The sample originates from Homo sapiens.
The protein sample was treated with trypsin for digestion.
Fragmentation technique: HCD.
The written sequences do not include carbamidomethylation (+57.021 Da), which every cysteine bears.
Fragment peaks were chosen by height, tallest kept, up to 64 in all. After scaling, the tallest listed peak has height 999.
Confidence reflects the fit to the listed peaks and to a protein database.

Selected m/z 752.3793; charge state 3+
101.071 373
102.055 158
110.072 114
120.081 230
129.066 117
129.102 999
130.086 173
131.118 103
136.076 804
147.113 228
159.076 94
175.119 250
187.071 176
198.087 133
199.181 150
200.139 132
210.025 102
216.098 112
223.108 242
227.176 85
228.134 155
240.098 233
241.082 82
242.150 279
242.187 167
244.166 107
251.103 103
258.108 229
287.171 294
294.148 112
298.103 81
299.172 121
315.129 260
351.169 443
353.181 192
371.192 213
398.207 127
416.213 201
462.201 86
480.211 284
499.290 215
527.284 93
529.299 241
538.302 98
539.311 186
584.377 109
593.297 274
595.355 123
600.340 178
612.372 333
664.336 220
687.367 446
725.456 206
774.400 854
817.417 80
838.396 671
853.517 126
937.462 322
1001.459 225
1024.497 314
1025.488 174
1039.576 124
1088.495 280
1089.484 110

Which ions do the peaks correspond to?
* 147.113 = y1 +K
* 294.148 = y2 +M(+15.99)
* 351.169 = y3 +G
* 480.211 = y4 +E
* 593.297 = y5 +L
* 664.336 = y6 +A
* 838.396 = y8 +SS
* 1001.459 = y9 +Y
* 1088.495 = y10 +S
* 242.187 = b2 +LK
* 499.290 = b4 +EQ
* 612.372 = b5 +I
* 725.456 = b6 +L
* 853.517 = b7 +Q
* 1039.576 = b9 +GE
* 129.102 = y1-H2O
* 130.086 = y1-NH3
* 287.171 = y3-CH4SO
* 416.213 = y4-CH4SO
* 462.201 = y4-H2O
* 529.299 = y5-CH4SO
* 600.340 = y6-CH4SO
* 687.367 = y7-CH4SO
* 774.400 = y8-CH4SO
* 937.462 = y9-CH4SO
* 1024.497 = y10-CH4SO
* 584.377 = a5
* 299.172 = internal LQG
* 315.129 = internal QGE
* 353.181 = internal EQI-H2O
* 371.192 = internal EQI
* 101.071 = Q immonium
* 102.055 = E immonium
* 136.076 = Y immonium

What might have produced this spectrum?
LKEQILQGEQSYSSALEGM(+15.99)K [very high, 99%]

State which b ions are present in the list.
b2, b4, b5, b6, b7 and b9.

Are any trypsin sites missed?
Yes, 1: after K2.

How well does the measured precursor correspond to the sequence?
The calculated m/z equals 752.3790; accordingly, the error equals +0.4 ppm.

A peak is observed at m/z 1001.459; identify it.
The ion y9 gives the peak at m/z 1001.459; it corresponds to the last 9 residues (YSSALEGMK), charge 1+.